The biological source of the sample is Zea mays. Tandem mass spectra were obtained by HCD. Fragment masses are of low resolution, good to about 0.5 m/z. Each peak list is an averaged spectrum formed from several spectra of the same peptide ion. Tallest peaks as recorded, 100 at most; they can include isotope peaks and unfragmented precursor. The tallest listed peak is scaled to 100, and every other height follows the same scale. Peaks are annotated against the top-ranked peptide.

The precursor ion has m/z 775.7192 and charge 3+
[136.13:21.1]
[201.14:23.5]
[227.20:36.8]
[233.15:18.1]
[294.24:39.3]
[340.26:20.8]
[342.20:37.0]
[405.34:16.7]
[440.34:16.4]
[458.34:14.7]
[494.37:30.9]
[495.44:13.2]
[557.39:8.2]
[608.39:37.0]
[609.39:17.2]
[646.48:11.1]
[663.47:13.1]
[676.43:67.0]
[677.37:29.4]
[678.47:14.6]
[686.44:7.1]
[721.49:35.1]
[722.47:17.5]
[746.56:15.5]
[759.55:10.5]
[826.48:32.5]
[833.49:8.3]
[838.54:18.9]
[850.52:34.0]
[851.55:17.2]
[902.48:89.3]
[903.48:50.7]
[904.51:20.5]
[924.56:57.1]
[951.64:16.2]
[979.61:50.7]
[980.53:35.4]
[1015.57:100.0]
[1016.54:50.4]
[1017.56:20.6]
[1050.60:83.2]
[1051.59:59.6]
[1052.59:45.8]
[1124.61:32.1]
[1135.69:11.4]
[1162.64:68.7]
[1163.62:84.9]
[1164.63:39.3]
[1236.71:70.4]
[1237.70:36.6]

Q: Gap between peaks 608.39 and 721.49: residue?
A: gap=113.10; residue=leucine or isoleucine (L/I); residue mass=113.08

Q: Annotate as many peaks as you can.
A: 294.24 y_2, 494.37 y_4, 608.39 y_5, 721.49 y_6, 850.52 y_7, 979.61 y_8, 1050.60 y_9, 1163.62 y_10, 676.43 b_6, 902.48 b_8, 1015.57 b_9, 1162.64 b_10, 405.34 y_3-H2O, 833.49 y_7-NH3, 340.26 b_3-NH3, 495.44 y_4 iso1, 609.39 y_5 iso1, 677.37 b_6 iso1, 722.47 y_6 iso1, 851.55 y_7 iso1, 903.48 b_8 iso1, 980.53 y_8 iso1, 1051.59 y_9 iso1, 1164.63 y_10 iso1

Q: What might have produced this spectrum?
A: RAEM[Oxidation]TAPELFIAEEINAEFK
ID confidence: high, 99%
Runners-up: none close